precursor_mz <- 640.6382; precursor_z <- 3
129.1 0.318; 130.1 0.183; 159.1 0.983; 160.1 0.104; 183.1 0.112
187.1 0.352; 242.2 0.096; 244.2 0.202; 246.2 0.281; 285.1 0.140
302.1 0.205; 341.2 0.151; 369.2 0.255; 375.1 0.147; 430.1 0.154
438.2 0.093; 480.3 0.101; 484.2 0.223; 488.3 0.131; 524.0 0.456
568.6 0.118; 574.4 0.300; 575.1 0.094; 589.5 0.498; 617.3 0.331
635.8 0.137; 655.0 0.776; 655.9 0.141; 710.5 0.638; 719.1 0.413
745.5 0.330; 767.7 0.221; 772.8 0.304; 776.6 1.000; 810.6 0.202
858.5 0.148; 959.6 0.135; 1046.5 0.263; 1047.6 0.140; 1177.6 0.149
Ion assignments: 246.2 is y2, 375.1 is y3, 488.3 is y4, 617.3 is y5, 745.5 is y6, 858.5 is y7, 959.6 is y8, 480.3 is y8 2+, 1046.5 is y9, 524.0 is y9 2+, 1177.6 is y10, 589.5 is y10 2+, 655.0 is y11 2+, 719.1 is y12 2+, 776.6 is y13 2+, 183.1 is b2, 369.2 is b3, 484.2 is b4, 341.2 is a3, 159.1 is imm(W), 1047.6 is y9 13C
Suggested sequence: (pyro)-QAWDQMMSTLKELEAR, probability 99%
Mods: cyclisation to pyroglutamate on the N-terminus
Elemental formula: C82H130N22O27S2
Calculated mass: 1918.8917 Da
Matched intensity: 64%
Backbone bonds with an ion: 13 of 15
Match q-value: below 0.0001
Taxon: Mus musculus
Measured neutral mass: 1918.893 Da
Order taken from the database: Q1-A2, A15-R16

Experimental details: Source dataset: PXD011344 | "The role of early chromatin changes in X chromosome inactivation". Sample source (organism): Mus musculus. Nuclear extracts, anti-FLAG M2 magnetic bead IP, on-bead trypsin/LysC digestion, C18 StageTip desalting; nano-LC on 50 cm C18 column, 100 min gradient, Orbitrap Fusion with HCD fragmentation and ion trap MS2; label-free quantification. Experimental condition: strain: TX1072 female embryonic stem cell line or derived clone; material: embryonic stem cell nuclear extract; extract: anti-FLAG immunoprecipitation, on-bead digest. Proteolytic enzyme: trypsin. MS/MS on Orbitrap Fusion, fragmentation by HCD. Fragment masses are of low resolution, good to about 0.5 m/z.